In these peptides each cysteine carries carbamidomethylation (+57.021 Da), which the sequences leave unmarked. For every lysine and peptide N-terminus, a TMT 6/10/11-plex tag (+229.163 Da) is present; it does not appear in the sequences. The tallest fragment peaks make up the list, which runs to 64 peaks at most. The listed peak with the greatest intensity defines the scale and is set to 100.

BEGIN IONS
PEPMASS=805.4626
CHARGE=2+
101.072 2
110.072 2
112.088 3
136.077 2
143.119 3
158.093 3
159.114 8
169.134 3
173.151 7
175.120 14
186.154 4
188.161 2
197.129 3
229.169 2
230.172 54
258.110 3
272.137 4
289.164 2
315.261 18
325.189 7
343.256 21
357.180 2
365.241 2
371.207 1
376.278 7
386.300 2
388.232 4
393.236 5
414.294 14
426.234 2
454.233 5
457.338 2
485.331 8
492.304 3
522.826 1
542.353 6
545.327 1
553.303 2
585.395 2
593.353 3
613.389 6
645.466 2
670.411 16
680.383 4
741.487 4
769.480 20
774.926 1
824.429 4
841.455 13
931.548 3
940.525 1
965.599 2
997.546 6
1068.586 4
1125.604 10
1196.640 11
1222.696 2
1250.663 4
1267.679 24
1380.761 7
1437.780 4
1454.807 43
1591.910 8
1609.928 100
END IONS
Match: IAAGAGVPVQEVNR
Posterior probability: 99%
Precursor error: -2.7 ppm
Matched intensity: 77%
Cleavages seen: 11 of 13
Source protein: Signal recognition particle protein (ffh, Q0K6Q5)
Protein's organism: Cupriavidus necator
Neutral mass: 1608.911 Da
Residues the ladder does not order: P8-V9, Q10-E11
Peak assignments: 101.07 is Q immonium, 112.09 is R-NH3 immonium, 158.09 is y1-NH3, 169.13 is internal-VP-CO, 175.12 is y1, 197.13 is internal-VP, 230.17 is whole tag, 258.11 is internal-QE, 272.14 is y2-NH3, 289.16 is y2, 315.26 is a1, 325.19 is internal-PVQ, 343.26 is b1, 357.18 is internal-VQE, 371.21 is y3-NH3, 386.30 is a2, 388.23 is y3, 414.29 is b2, 454.23 is internal-PVQE, 457.34 is a3, 485.33 is b3, 542.35 is b4, 553.30 is internal-PVQEV, 585.40 is a5, 613.39 is b5, 670.41 is b6, 741.49 is a7, 769.48 is b7, 824.43 is y7-NH3, 841.46 is y7, 940.53 is y8, 965.60 is b9, 997.55 is y9, 1068.59 is y10, 1125.60 is y11, 1196.64 is y12, 1222.70 is b11, 1250.66 is y13-NH3, 1267.68 is y13, 1609.93 is precursor

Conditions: The specimen is from Cupriavidus necator H16. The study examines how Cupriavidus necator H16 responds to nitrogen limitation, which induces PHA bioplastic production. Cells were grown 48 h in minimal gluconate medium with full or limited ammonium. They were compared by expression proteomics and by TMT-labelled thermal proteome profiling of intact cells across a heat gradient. Recorded for this sample: strain: H16; material: cells. The digesting enzyme was trypsin. These spectra were measured on Q Exactive. Multiply charged fragments may be listed at their singly charged m/z, since the data were charge-deconvoluted.